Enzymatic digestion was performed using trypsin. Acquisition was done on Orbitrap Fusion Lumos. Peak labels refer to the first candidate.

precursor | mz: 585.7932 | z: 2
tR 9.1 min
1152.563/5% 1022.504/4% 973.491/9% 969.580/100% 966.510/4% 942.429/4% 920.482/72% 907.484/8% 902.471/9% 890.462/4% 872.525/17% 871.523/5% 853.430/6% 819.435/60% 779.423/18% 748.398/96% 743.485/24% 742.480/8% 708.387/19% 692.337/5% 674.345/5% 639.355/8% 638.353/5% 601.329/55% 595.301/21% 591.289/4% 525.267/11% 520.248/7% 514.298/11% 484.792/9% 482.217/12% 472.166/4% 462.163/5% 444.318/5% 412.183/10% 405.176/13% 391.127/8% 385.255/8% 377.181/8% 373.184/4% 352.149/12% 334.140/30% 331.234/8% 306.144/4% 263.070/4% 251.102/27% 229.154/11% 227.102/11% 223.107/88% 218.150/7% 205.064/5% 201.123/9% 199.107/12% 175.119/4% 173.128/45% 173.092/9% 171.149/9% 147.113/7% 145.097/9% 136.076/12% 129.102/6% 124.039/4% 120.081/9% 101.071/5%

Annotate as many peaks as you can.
[(229.154, "y2"), (385.255, "y3"), (514.298, "y4"), (601.329, "y5"), (748.398, "y6"), (819.435, "y7"), (920.482, "y8"), (251.102, "b2"), (352.149, "b3"), (942.429, "b8"), (520.248, "b9 2+"), (902.471, "y8-H2O"), (334.140, "b3-H2O"), (405.176, "b4-H2O"), (223.107, "a2"), (145.097, "int(TA-CO)"), (173.092, "int(TA)"), (306.144, "int(AFS)"), (373.184, "int(SER)"), (120.081, "imm(F)"), (136.076, "imm(Y)")]

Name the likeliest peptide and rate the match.
SYTAFSERPL, probability 0.99

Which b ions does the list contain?
b2, b3, b8 and b9.

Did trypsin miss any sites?
Zero missed sites.

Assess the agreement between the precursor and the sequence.
Theoretical m/z 585.7931; mass error +0.1 ppm.